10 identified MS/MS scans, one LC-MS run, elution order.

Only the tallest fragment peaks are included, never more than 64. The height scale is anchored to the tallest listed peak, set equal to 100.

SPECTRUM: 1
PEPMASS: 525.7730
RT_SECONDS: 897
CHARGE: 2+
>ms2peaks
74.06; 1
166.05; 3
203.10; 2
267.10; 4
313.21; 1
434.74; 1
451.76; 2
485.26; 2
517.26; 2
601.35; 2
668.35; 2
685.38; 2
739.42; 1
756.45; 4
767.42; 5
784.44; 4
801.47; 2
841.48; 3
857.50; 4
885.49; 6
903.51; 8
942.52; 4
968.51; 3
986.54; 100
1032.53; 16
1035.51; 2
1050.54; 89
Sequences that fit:
1. RRPSSTVTM[+15.9949], 90%
Calculated monoisotopic mass: 1049.5288 Da
Precursor error: +2.5 ppm
Measured neutral mass: 1049.531 Da
Order taken from the database: P3-T6
Assignments:
166.05 → y1
267.10 → y2
313.21 → b2
685.38 → b6
784.44 → b7
885.49 → b8
203.10 → y2-CH4SO
668.35 → b6-NH3
767.42 → b7-NH3
434.74 → b8-NH3++
756.45 → a7
857.50 → a8
517.26 → p-NH3++
1050.54 → p
74.06 → Imm-T

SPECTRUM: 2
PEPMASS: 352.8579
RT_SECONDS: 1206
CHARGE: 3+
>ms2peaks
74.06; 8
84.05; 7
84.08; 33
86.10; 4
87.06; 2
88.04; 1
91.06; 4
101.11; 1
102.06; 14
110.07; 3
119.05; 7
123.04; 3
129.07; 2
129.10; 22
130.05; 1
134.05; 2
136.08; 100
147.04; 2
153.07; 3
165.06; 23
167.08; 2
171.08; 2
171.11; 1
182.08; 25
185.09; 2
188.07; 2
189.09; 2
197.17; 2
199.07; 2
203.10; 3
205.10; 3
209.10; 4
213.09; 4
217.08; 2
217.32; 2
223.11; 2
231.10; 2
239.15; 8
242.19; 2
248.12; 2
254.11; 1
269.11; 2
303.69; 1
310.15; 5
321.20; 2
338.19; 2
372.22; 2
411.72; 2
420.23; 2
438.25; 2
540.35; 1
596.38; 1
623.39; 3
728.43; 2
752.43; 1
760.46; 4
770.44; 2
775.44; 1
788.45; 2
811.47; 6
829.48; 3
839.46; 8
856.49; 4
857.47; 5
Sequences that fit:
1. KLKSTTESY, 90%
Calculated monoisotopic mass: 1055.5499 Da
Precursor error: +1.9 ppm
Measured neutral mass: 1055.552 Da
Order taken from the database: K1-L2, K3-E7
Assignments:
182.08 → y1
269.11 → y2
242.19 → b2
788.45 → b7
438.25 → b8++
540.35 → b5-H2O
321.20 → b6-H2O++
770.44 → b7-H2O
857.47 → b8-H2O
101.11 → a1
760.46 → a7
74.06 → Imm-T
84.05 → Imm-E-H2O
84.08 → Imm-K-NH3
86.10 → Imm-L/I
102.06 → Imm-E
136.08 → Imm-Y

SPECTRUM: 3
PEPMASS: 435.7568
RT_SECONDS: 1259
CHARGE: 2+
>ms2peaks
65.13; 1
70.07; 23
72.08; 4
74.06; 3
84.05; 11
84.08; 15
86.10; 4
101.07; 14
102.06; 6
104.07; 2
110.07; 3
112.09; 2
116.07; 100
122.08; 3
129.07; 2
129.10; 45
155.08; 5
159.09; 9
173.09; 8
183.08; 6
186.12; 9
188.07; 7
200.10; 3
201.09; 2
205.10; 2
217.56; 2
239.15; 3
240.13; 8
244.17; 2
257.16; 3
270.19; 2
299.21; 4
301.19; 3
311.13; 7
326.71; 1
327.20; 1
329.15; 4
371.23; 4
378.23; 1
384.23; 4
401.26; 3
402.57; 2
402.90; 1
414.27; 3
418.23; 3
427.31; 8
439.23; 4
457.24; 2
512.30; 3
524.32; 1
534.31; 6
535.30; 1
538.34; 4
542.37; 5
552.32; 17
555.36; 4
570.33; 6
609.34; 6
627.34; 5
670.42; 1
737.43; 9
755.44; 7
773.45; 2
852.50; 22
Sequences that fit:
1. EAQKLGKP, 99%
Calculated monoisotopic mass: 869.4971 Da
Precursor error: +2.3 ppm
Measured neutral mass: 869.499 Da
Order taken from the database: none
Assignments:
116.07 → y1
244.17 → y2
301.19 → y3
414.27 → y4
542.37 → y5
670.42 → y6
371.23 → y7++
201.09 → b2
329.15 → b3
457.24 → b4
570.33 → b5
627.34 → b6
755.44 → b7
378.23 → b7++
327.20 → y6-NH3++
183.08 → b2-H2O
311.13 → b3-H2O
439.23 → b4-H2O
552.32 → b5-H2O
609.34 → b6-H2O
737.43 → b7-H2O
102.06 → a1
173.09 → a2
186.12 → int GK
200.10 → int AQ
257.16 → int QK
299.21 → int KLG
70.07 → Imm-P
84.05 → Imm-E-H2O
84.08 → Imm-K-NH3
86.10 → Imm-L/I
101.07 → Imm-Q

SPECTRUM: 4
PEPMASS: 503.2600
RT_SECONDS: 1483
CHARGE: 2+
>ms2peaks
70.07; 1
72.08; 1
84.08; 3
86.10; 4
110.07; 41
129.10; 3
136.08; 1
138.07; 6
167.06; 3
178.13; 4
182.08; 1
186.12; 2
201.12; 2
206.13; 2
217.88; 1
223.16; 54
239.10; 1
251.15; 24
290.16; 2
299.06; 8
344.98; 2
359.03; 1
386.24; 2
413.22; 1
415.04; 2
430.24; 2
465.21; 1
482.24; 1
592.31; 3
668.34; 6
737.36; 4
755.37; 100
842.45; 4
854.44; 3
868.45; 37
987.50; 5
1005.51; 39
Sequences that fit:
1. HISSVRSGY, 99%
Calculated monoisotopic mass: 1004.5039 Da
Precursor error: +1.5 ppm
Measured neutral mass: 1004.505 Da
Order taken from the database: S4-V5, R6-G8
Assignments:
182.08 → y1
482.24 → y4
668.34 → y6
755.37 → y7
868.45 → y8
251.15 → b2
465.21 → y4-NH3
737.36 → y7-H2O
223.16 → a2
201.12 → int IS
430.24 → int SSVR
72.08 → Imm-V
86.10 → Imm-L/I
110.07 → Imm-H
136.08 → Imm-Y

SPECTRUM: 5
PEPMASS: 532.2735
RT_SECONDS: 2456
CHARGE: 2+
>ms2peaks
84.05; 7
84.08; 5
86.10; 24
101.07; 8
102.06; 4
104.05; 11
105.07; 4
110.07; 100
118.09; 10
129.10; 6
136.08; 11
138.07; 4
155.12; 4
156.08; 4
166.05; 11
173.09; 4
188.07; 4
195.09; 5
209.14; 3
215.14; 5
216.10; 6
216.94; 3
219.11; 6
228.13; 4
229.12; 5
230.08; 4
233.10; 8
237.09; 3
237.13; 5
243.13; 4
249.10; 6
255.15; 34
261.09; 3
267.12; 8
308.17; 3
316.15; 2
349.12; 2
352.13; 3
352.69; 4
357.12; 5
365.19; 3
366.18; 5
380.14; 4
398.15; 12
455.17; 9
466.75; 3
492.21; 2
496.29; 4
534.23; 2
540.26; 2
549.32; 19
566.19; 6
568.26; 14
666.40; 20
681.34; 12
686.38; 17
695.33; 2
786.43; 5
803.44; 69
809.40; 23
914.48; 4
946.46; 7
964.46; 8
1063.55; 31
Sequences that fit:
1. MEHGIIQHV, 99%
Calculated monoisotopic mass: 1062.5280 Da
Precursor error: +4.1 ppm
Measured neutral mass: 1062.532 Da
Order taken from the database: none
Assignments:
118.09 → y1
255.15 → y2
496.29 → y4
666.40 → y6
803.44 → y7
466.75 → y8++
261.09 → b2
398.15 → b3
455.17 → b4
568.26 → b5
681.34 → b6
809.40 → b7
946.46 → b8
237.13 → y2-H2O
365.19 → y3-H2O
366.18 → y3-NH3
786.43 → y7-NH3
914.48 → y8-H2O
380.14 → b3-H2O
233.10 → a2
540.26 → a5
195.09 → int HG
308.17 → int HGI
84.05 → Imm-E-H2O
86.10 → Imm-L/I
101.07 → Imm-Q
102.06 → Imm-E
104.05 → Imm-M
110.07 → Imm-H

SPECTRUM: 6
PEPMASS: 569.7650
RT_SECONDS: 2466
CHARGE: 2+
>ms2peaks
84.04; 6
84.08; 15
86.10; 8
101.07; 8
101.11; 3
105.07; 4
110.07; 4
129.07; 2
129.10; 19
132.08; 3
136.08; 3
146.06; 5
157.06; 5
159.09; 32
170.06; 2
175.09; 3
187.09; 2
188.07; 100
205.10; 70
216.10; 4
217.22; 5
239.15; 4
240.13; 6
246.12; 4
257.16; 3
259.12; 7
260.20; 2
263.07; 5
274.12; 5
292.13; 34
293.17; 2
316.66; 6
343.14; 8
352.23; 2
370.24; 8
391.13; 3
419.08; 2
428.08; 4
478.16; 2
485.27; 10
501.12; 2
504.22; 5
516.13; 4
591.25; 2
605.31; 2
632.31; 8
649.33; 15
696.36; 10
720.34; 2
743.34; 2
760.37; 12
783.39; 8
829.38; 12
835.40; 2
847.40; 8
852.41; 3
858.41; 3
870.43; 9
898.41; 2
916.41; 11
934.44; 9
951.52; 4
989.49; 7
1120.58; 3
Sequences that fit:
1. KQLDM[+15.9949]QSSW, 99%
Calculated monoisotopic mass: 1137.5125 Da
Precursor error: +2.6 ppm
Measured neutral mass: 1137.515 Da
Order taken from the database: K1-Q2
Assignments:
205.10 → y1
292.13 → y2
257.16 → b2
370.24 → b3
485.27 → b4
632.31 → b5
316.66 → b5++
760.37 → b6
847.40 → b7
934.44 → b8
187.09 → y1-H2O
274.12 → y2-H2O
239.15 → b2-H2O
240.13 → b2-NH3
352.23 → b3-H2O
743.34 → b6-NH3
829.38 → b7-H2O
916.41 → b8-H2O
101.11 → a1
216.10 → int QS
263.07 → int DM[+15.9949]
391.13 → int DM[+15.9949]Q
478.16 → int DM[+15.9949]QS
504.22 → int QLDM[+15.9949]
84.04 → Imm-Q-NH3
84.08 → Imm-K-NH3
86.10 → Imm-L/I
101.07 → Imm-Q
159.09 → Imm-W

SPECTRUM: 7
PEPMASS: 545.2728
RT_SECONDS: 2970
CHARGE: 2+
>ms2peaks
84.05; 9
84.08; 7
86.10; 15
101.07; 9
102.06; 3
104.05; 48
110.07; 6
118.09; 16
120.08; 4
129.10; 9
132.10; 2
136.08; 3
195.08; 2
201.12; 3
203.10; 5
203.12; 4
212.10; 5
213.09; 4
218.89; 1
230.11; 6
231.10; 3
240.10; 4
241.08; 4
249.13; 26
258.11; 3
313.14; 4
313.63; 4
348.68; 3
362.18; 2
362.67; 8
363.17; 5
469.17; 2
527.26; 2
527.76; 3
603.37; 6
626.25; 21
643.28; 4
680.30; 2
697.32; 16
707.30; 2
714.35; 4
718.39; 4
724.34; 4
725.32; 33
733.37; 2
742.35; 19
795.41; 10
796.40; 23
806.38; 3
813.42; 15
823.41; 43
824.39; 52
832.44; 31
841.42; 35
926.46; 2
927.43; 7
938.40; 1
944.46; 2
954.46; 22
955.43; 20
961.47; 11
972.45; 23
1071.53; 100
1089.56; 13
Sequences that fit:
1. QENDRVVMV, 99%
Calculated monoisotopic mass: 1088.5284 Da
Precursor error: +2.4 ppm
Measured neutral mass: 1088.531 Da
Order taken from the database: none
Assignments:
118.09 → y1
249.13 → y2
603.37 → y5
718.39 → y6
832.44 → y7
961.47 → y8
258.11 → b2
643.28 → b5
742.35 → b6
841.42 → b7
972.45 → b8
944.46 → y8-NH3
240.10 → b2-H2O
241.08 → b2-NH3
469.17 → b4-H2O
626.25 → b5-NH3
313.14 → b5-H2O++
313.63 → b5-NH3++
724.34 → b6-H2O
725.32 → b6-NH3
362.67 → b6-H2O++
363.17 → b6-NH3++
823.41 → b7-H2O
824.39 → b7-NH3
954.46 → b8-H2O
955.43 → b8-NH3
101.07 → a1
230.11 → a2
813.42 → a7
84.05 → Imm-E-H2O
102.06 → Imm-E
104.05 → Imm-M

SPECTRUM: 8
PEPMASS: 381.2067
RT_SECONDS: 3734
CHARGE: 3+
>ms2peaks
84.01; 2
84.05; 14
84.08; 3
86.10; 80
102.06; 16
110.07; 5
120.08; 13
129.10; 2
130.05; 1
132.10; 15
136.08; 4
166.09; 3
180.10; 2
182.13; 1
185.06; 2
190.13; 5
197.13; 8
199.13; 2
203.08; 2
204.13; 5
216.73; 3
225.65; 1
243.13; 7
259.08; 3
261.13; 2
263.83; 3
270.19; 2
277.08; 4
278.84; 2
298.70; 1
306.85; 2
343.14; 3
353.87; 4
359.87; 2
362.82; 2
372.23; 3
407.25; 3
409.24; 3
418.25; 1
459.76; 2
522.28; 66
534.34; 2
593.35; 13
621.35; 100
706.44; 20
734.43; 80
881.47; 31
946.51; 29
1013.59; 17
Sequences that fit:
1. RLHDVLM[+15.9949]EL, 99%
Calculated monoisotopic mass: 1140.5961 Da
Precursor error: +1.9 ppm
Measured neutral mass: 1140.598 Da
Order taken from the database: R1-L2
Assignments:
132.10 → y1
270.19 → b2
407.25 → b3
204.13 → b3++
522.28 → b4
621.35 → b5
734.43 → b6
881.47 → b7
243.13 → y2-H2O
946.51 → b8-CH4SO
593.35 → a5
706.44 → a6
359.87 → p-CH4SO+++
259.08 → int M[+15.9949]E-H2O
261.13 → int LM[+15.9949]
277.08 → int M[+15.9949]E
84.05 → Imm-E-H2O
86.10 → Imm-L/I
102.06 → Imm-E
110.07 → Imm-H

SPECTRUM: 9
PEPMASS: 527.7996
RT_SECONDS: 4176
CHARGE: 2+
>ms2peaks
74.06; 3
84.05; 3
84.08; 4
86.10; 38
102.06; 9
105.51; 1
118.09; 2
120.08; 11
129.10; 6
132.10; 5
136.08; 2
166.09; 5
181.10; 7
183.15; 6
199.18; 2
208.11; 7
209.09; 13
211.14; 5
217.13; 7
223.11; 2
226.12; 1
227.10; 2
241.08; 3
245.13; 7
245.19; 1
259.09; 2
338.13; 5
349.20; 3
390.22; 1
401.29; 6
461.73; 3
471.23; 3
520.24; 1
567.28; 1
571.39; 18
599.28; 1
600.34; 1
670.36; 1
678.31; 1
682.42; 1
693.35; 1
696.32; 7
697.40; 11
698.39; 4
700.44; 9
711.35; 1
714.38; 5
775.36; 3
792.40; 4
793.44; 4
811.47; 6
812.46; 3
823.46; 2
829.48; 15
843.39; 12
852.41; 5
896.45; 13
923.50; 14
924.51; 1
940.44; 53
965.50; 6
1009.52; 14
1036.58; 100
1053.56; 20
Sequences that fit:
1. QPEEGLRLL, 99%
Calculated monoisotopic mass: 1053.5819 Da
Precursor error: +2.6 ppm
Measured neutral mass: 1053.585 Da
Order taken from the database: Q1-P2, G5-L6
Assignments:
132.10 → y1
245.19 → y2
401.29 → y3
571.39 → y5
700.44 → y6
829.48 → y7
226.12 → b2
923.50 → b8
682.42 → y6-H2O
811.47 → y7-H2O
208.11 → b2-H2O
209.09 → b2-NH3
338.13 → b3-NH3
792.40 → b7-H2O
84.05 → Imm-E-H2O
86.10 → Imm-L/I
102.06 → Imm-E

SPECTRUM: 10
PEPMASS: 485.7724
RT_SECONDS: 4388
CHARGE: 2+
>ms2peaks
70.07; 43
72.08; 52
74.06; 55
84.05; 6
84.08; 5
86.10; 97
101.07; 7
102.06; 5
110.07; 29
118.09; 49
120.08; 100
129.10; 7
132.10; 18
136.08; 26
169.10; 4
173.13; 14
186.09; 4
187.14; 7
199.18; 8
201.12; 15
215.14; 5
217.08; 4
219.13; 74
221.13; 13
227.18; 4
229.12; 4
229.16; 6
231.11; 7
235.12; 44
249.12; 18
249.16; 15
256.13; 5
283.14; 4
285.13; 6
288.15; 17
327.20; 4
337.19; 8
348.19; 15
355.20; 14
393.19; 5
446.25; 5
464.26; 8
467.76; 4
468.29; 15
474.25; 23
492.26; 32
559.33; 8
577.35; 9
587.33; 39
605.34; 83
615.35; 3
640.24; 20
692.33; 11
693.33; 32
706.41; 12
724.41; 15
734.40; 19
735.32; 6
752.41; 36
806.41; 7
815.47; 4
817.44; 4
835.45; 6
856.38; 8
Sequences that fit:
1. HPASVIFTV, 99%
Calculated monoisotopic mass: 969.5284 Da
Precursor error: +1.9 ppm
Measured neutral mass: 969.530 Da
Order taken from the database: H1-P2, A3-S4
Assignments:
118.09 → y1
219.13 → y2
235.12 → b2
393.19 → b4
492.26 → b5
605.34 → b6
752.41 → b7
201.12 → y2-H2O
348.19 → y3-H2O
815.47 → y8-H2O
288.15 → b3-H2O
474.25 → b5-H2O
587.33 → b6-H2O
734.40 → b7-H2O
835.45 → b8-H2O
464.26 → a5
577.35 → a6
724.41 → a7
169.10 → int PA
221.13 → int FT-CO
231.11 → int FT-H2O
249.12 → int FT
256.13 → int PAS
355.20 → int PASV
468.29 → int PASVI
615.35 → int PASVIF
70.07 → Imm-P
72.08 → Imm-V
74.06 → Imm-T
86.10 → Imm-L/I
110.07 → Imm-H
120.08 → Imm-F

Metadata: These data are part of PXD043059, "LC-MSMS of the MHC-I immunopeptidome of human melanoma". The sample is from Homo sapiens. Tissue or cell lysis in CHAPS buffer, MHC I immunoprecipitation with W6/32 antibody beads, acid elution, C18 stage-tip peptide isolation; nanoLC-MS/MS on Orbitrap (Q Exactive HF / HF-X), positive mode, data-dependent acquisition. Sample preparation did not include digestion with a protease.